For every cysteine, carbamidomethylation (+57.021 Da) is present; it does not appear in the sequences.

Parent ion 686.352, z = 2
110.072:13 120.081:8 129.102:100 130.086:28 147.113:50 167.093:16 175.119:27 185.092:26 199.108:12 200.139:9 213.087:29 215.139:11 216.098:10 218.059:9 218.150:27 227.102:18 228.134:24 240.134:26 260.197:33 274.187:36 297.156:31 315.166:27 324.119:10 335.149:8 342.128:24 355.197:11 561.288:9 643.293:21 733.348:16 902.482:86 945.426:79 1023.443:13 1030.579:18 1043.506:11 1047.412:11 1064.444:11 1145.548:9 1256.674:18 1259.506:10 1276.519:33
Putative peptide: DPEKPSTLEDLK - secure
Modifications: none; Chemical formula: C59H98N14O23; Calculated mass: 1370.6929 Da; Cleavages seen: 6 of 11; Order not shown by the fragments: P5-D10
Marked peaks:
110.072 13 ?
120.081 8 ?
129.102 100 y1-H2O
130.086 28 y1-NH3
147.113 50 y1
167.093 16 ?
175.119 27 ?
185.092 26 a2
199.108 12 ?
200.139 9 ?
213.087 29 b2
215.139 11 ?
216.098 10 ?
218.059 9 ?
218.150 27 ?
227.102 18 ?
228.134 24 ?
240.134 26 ?
260.197 33 y2
274.187 36 ?
297.156 31 ?
315.166 27 ?
324.119 10 b3-H2O
335.149 8 ?
342.128 24 b3
355.197 11 internal PEK
561.288 9 ?
643.293 21 internal PSTLED
733.348 16 ?
902.482 86 y8
945.426 79 ?
1023.443 13 ?
1030.579 18 y9
1043.506 11 ?
1047.412 11 ?
1064.444 11 ?
1145.548 9 ?
1256.674 18 y11
1259.506 10 ?
1276.519 33 ?

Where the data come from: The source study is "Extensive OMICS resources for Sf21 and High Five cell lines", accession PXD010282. The study covers Spodoptera frugiperda and Trichoplusia ni. Digestion enzyme: trypsin. Where isotope peaks gave a fragment's charge, it was converted to its singly charged m/z.